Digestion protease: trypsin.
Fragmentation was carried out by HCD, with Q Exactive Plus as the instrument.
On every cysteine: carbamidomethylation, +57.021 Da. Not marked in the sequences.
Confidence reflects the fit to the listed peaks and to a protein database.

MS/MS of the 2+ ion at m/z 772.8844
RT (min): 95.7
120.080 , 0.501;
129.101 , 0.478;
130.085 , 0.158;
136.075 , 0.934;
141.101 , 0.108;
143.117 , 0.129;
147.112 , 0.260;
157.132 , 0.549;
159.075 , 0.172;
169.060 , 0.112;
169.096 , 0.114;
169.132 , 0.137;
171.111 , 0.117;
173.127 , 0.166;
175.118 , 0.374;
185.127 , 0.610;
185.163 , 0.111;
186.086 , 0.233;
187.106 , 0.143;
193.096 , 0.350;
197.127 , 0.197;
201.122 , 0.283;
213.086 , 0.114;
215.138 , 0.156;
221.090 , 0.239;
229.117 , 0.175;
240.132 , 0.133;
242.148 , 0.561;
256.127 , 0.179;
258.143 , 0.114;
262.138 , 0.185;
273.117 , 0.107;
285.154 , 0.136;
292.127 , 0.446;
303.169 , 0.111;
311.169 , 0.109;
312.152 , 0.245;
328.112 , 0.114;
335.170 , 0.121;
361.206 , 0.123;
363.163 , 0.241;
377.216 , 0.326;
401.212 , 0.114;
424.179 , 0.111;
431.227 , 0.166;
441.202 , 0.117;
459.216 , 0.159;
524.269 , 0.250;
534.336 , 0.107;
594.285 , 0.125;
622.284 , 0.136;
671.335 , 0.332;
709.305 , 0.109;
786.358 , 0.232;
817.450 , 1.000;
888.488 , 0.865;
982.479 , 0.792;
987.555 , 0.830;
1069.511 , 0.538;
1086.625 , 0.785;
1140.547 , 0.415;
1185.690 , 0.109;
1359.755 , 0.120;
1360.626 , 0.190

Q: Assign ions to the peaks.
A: 147.11 y1 +K, 262.14 y2 +D, 361.21 y3 +V, 524.27 y4 +Y, 671.34 y5 +F, 786.36 y6 +D, 982.48 y8 +PV, 1069.51 y9 +S, 1140.55 y10 +A, 1360.63 y12 +GY, 185.13 b2 +IA, 242.15 b3 +G, 129.10 y1-H2O, 130.09 y1-NH3, 157.13 a2, 256.13 ASP internal, 292.13 AGY internal, 312.15 PVD internal, 363.16 AGYA internal, 622.28 PVDFY internal, 120.08 immonium F, 136.08 immonium Y

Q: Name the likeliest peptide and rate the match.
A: IAGYASPVDFYVDK, 0.99

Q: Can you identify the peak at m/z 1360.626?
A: m/z 1360.626 is due to y12, that is, the last 12 residues (GYASPVDFYVDK), charge 1+.